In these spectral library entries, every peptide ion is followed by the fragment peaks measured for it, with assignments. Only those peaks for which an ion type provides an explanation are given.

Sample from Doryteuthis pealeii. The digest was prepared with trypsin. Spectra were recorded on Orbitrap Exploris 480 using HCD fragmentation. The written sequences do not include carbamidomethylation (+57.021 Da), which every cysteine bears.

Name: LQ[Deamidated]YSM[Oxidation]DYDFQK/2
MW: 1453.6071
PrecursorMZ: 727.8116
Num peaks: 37
215.1391 100 a2
217.0643 3 int. SM[Oxidation]-18
223.1078 12 int. YS-28
235.0749 6 int. SM[Oxidation]
235.1073 3 int. DF-28
243.1341 83 b2
251.1029 10 int. YS
257.1608 11 y2-18
258.1448 18 y2-17
263.0700 5 int. M[Oxidation]D
263.1024 3 int. DF
275.1715 14 y2
276.1346 10 int. FQ
279.0979 4 int. DY
350.1020 10 int. SM[Oxidation]D
391.1613 3 int. DFQ
394.1244 8 int. DYD
422.2398 32 y3
426.1318 3 int. M[Oxidation]DY
493.2177 6 y8-64^2+
513.1635 8 int. YSM[Oxidation]D
520.2403 3 y4-17
525.2172 3 y8^2+
537.2667 20 y4
597.7428 2 y9-18^2+
700.3304 23 y5
798.3367 3 y6-17
815.3568 33 y6
898.3934 16 y7-64
962.3914 14 y7
985.4266 35 y8-64
1032.4060 3 y8-17
1049.4249 33 y8
1148.4832 33 y9-64
1212.4875 17 y9
1277.5259 6 y10-64
1341.5297 4 y10
How sure: 99%